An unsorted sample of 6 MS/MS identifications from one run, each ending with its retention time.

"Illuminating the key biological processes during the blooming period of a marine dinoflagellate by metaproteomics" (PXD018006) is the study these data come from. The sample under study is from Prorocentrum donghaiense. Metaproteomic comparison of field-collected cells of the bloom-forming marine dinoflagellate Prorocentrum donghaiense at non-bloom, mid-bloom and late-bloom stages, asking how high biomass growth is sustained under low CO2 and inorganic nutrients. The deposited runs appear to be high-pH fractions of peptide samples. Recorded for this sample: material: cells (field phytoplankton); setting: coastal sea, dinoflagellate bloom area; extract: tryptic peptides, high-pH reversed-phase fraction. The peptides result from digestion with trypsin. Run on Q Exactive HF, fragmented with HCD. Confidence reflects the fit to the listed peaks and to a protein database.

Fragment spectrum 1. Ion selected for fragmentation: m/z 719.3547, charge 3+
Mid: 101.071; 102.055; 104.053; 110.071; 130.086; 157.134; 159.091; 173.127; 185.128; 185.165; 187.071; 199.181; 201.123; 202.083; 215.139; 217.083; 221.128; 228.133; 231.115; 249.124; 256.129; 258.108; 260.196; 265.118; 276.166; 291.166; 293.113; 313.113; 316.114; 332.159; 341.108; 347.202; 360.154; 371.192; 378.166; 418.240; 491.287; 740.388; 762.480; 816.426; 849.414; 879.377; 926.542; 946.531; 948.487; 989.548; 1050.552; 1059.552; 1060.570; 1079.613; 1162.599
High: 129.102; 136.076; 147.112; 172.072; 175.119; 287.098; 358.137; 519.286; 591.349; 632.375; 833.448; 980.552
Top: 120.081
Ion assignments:
102.055  E immonium
104.053  M immonium
120.081  F immonium
175.119  y(1)
221.128  a(2)
231.115  b(2)-H2O
249.124  b(2)
258.108  int GEA
276.166  y(2)
347.202  y(3)
360.154  b(3)-H2O
371.192  int LGEA
378.166  b(3)
418.240  y(4)
519.286  y(5)
632.375  y(6)
816.426  y(16)++
833.448  y(8)
946.531  y(9)
1162.599  y(11)
Peptide call: FTEM[Oxidation]LGEAVSEINSLTAATR
Match confidence: secure
Retention time: 55.9 min

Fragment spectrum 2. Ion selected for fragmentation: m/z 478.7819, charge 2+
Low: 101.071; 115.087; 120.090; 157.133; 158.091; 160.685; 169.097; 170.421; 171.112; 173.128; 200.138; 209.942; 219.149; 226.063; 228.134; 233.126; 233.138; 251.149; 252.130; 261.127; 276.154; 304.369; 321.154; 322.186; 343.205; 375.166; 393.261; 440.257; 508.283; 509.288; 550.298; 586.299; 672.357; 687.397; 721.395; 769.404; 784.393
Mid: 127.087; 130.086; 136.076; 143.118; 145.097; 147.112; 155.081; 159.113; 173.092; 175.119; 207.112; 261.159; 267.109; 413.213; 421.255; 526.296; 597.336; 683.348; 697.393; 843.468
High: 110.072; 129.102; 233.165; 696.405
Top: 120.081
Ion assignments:
110.072  H immonium
120.081  F immonium
129.102  y(1)-H2O
130.086  y(1)-NH3
143.118  int VA-CO
147.112  y(1)
171.112  int VA
233.165  a(2)
251.149  int LH
261.159  b(2)
267.109  int HE
276.154  y(2)
322.186  int ALH
413.213  y(3)
421.255  int VALH
508.283  y(4)-H2O
526.296  y(4)
597.336  y(5)
696.405  y(6)
843.468  y(7)
Peptide call: LFVALHEK
Match confidence: secure
Retention time: 26.5 min

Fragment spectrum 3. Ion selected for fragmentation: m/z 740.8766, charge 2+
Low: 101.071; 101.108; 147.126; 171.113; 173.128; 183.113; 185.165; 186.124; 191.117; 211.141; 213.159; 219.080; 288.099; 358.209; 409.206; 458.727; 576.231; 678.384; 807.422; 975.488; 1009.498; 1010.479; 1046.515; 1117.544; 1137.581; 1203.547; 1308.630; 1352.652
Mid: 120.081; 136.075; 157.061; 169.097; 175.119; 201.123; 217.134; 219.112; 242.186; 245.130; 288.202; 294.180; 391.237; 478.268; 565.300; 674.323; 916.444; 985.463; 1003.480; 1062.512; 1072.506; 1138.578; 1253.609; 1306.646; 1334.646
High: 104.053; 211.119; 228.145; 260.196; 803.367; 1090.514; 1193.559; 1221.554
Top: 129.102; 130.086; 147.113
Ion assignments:
101.108  K immonium
104.053  M immonium
120.081  F immonium
129.102  y(1)-H2O
130.086  y(1)-NH3
147.113  y(1)
173.128  int LS-CO
183.113  int LS-H2O
201.123  int LS
211.119  b(2)-NH3
217.134  int PF-CO
219.080  int SM
228.145  b(2)
242.186  y(2)-H2O
245.130  int PF
260.196  y(2)
391.237  y(3)
458.727  b(8)++
478.268  y(4)
565.300  y(5)
576.231  int PFSDE
674.323  b(6)
678.384  y(6)
803.367  b(7)
807.422  y(7)
916.444  b(8)
975.488  a(9)
985.463  b(9)-H2O
1003.480  b(9)
1072.506  b(10)-H2O
1090.514  b(10)
1193.559  a(11)
1203.547  b(11)-H2O
1221.554  b(11)
1253.609  y(11)
1306.646  a(12)
1334.646  b(12)
Peptide call: ARPFSDELSSMIK
Match confidence: secure
Retention time: 36.1 min

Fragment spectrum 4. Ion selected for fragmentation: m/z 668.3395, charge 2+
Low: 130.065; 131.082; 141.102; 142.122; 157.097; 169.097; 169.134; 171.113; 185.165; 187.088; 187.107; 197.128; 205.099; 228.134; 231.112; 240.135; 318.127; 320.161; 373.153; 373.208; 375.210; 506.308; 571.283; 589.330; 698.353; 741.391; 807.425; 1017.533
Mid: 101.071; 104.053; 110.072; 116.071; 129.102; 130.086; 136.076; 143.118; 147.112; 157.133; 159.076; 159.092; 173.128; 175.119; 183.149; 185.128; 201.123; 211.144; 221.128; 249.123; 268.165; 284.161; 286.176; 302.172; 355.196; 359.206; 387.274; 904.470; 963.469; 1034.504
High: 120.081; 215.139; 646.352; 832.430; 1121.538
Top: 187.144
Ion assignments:
104.053  M immonium
131.082  int SA-CO
159.076  int SA
159.092  W immonium
173.128  int IS-CO
175.119  y(1)
187.144  a(2)
197.128  b(2)-H2O
201.123  int IS
215.139  b(2)
284.161  b(3)-H2O
302.172  b(3)
318.127  int MW
355.196  b(4)-H2O
373.208  b(4)
387.274  y(3)
589.330  y(5)
646.352  y(6)
832.430  y(7)
963.469  y(8)
1034.504  y(9)
1121.538  y(10)
Peptide call: TISAMWGSDVLR
Match confidence: secure
Retention time: 42.1 min

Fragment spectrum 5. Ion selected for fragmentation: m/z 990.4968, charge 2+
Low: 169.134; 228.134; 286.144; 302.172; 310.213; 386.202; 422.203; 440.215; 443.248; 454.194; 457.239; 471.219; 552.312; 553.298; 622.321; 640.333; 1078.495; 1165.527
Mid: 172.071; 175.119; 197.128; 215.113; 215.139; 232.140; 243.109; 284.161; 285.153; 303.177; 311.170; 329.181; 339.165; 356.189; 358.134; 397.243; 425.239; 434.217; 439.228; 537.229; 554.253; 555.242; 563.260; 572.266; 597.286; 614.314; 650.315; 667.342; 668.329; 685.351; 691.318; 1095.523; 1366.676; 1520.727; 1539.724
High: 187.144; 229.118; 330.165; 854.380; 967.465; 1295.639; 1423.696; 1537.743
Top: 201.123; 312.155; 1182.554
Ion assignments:
172.071  int NG
175.119  y(1)
187.144  int IT-CO
197.128  int IT-H2O
201.123  a(2)
215.113  y(2)-NH3
215.139  int IT
228.134  int IN
229.118  b(2)
232.140  y(2)
243.109  int NGA
285.153  int ING
302.172  a(3)
303.177  y(3)
311.170  int TIN-H2O
312.155  b(3)-H2O
329.181  int TIN
330.165  b(3)
356.189  int INGA
386.202  int TING
425.239  b(4)-H2O
434.217  y(4)
443.248  b(4)
563.260  y(5)
597.286  b(6)-NH3
614.314  b(6)
667.342  b(7)-H2O
668.329  b(7)-NH3
685.351  b(7)
691.318  y(6)
854.380  y(7)
967.465  y(8)
1078.495  y(9)-NH3
1095.523  y(9)
1165.527  y(10)-NH3
1182.554  y(10)
1295.639  y(11)
1366.676  y(12)
1423.696  y(13)
1537.743  y(14)
Peptide call: DITINGAISQLYQEMAGR
Match confidence: secure
Retention time: 55.7 min

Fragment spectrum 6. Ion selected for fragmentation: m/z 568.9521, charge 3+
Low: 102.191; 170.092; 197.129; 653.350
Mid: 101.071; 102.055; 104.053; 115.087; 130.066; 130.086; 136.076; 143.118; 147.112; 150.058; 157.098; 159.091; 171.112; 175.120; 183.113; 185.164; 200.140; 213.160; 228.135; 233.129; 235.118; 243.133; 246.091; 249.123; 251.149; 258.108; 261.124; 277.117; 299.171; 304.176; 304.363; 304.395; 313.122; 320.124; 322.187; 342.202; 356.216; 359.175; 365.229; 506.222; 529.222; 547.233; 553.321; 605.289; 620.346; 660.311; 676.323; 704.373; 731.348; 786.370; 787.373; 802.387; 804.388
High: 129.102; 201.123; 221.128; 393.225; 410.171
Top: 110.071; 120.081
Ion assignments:
101.071  Q immonium
102.055  E immonium
104.053  M immonium
110.071  H immonium
120.081  F immonium
129.102  int GV-CO
136.076  Y immonium
143.118  int VA-CO
150.058  y(1)
157.098  int GV
171.112  int VA
200.140  int QV-CO
221.128  a(2)
228.135  int QV
233.129  int PY-CO
235.118  int HP
249.123  b(2)
251.149  int IH
258.108  int EQ
261.124  int PY
277.117  int FE
299.171  int QVA
313.122  y(2)
322.187  int AIH
393.225  int AAIH
410.171  y(3)
506.222  b(4)
529.222  y(4)-H2O
547.233  y(4)
605.289  b(5)
660.311  y(5)
676.323  b(6)
731.348  y(6)
786.370  b(8)-H2O
787.373  b(8)-NH3
802.387  y(7)
804.388  b(8)
Peptide call: TFEQVAAGVAAIHPYM
Match confidence: secure
Retention time: 49.9 min